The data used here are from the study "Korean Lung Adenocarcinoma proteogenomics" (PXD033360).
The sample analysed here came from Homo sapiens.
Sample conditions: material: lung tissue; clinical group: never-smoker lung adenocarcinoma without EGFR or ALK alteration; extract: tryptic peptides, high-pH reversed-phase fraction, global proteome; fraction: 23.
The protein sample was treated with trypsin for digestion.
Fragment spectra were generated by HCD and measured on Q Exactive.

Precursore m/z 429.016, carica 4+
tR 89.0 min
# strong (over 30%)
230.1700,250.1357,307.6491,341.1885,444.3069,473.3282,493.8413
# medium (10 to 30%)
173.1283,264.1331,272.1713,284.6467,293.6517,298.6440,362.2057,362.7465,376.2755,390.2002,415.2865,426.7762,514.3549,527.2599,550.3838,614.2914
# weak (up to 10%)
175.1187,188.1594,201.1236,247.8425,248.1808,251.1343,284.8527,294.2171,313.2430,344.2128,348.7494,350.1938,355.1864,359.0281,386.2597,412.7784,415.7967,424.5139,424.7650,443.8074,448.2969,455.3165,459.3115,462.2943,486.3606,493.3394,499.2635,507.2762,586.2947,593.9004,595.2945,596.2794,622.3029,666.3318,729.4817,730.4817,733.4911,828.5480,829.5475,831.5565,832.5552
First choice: (tmt)-C(cam)HSLVGK(tmt)PK(tmt)
Probability: 99%
Modifications: a TMT 6/10/11-plex tag on the N-terminus, carbamidomethylation on C1, a TMT 6/10/11-plex tag on K7 and a TMT 6/10/11-plex tag on K9
Order taken from the database: none
Annotated peaks: int(SL-CO) at 173.1283 | int(SL) at 201.1236 | intact tag at 230.1700 | b2++ at 264.1331 | b3-H2O++ at 298.6440 | b3++ at 307.6491 | b4-H2O++ at 355.1864 | a1 at 362.2057 | y1 at 376.2755 | b1 at 390.2002 | int(GK(tmt)) at 415.2865 | y3++ at 415.7967 | precursor-H2O++++ at 424.5139 | precursor-H2O++++ isotope at 424.7650 | y4++ at 444.3069 | y2-H2O at 455.3165 | y2 at 473.3282 | y5++ at 493.8413 | a2 at 499.2635 | int(VGK(tmt)) at 514.3549 | b2 at 527.2599 | y6++ at 550.3838 | a3 at 586.2947 | y7++ at 593.9004 | b3-H2O at 596.2794 | b3 at 614.2914